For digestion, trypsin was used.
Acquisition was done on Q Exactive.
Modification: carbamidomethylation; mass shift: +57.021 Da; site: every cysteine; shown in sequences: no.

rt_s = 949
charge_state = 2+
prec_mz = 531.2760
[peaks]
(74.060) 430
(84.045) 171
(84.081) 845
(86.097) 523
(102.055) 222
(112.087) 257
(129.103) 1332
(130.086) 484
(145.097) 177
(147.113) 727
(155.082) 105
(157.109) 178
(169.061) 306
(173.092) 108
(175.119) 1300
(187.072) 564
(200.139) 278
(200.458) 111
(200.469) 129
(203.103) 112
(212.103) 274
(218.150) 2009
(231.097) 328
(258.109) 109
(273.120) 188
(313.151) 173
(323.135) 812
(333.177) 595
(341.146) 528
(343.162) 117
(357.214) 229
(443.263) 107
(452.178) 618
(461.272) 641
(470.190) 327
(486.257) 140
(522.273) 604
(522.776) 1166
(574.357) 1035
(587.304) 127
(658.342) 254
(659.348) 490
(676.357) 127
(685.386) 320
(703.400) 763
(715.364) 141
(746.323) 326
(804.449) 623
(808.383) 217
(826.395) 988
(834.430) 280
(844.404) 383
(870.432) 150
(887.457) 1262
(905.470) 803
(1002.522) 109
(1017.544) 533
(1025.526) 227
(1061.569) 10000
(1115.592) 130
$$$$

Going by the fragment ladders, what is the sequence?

Precursor neutral mass is 1060.537 Da (m/z 531.2760, charge state 2+).

y ions, from the C-terminus, starting at water plus a proton (19.018):
y1 147.113: +128.095 = K
y2 218.150: +71.037 = A
y3 333.177: +115.027 = D
y4 461.272: +128.095 = K
y5 574.357: +113.085 = L/I
y6 703.400: +129.043 = E
y7 804.449: +101.049 = T
Final y -> MH+: 257.10 = a gap consistent with C(+57.02) + P, or E + Q

From the N-terminus, the b series, with one proton (1.007) as its origin:
b(n) 187.072: +186.065 = a gap consistent with W, or A + D, or E + G
b(n) 258.109: +71.037 = A
b(n) 844.404: +586.295 = an open gap
Subtracting water and the last b ion from MH+: 199.13 = a gap consistent with A + K

From these steps alone: [186.065]ATELKDAK. L stands for leucine or isoleucine, which have the same mass.

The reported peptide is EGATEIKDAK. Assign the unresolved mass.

186.065: EG, 186.064 by calculation
Its calculated mass is 1060.540 Da, and the precursor gives 1060.537.

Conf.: confident, 99%
Marked peaks: 74.060 immonium T, 84.045 immonium E-H2O, 84.081 immonium K-NH3, 86.097 immonium L/I, 102.055 a1, 129.103 y1-H2O, 130.086 y1-NH3, 147.113 y1, 169.061 b2-H2O, 187.072 b2, 200.139 y2-H2O, 218.150 y2, 258.109 b3, 333.177 y3, 341.146 b4-H2O, 357.214 int IKD, 443.263 y4-H2O, 461.272 y4, 470.190 b5-H2O, 486.257 int EIKD, 522.273 parent-H2O++, 574.357 y5, 685.386 y6-H2O, 703.400 y6, 804.449 y7, 826.395 b8-H2O, 844.404 b8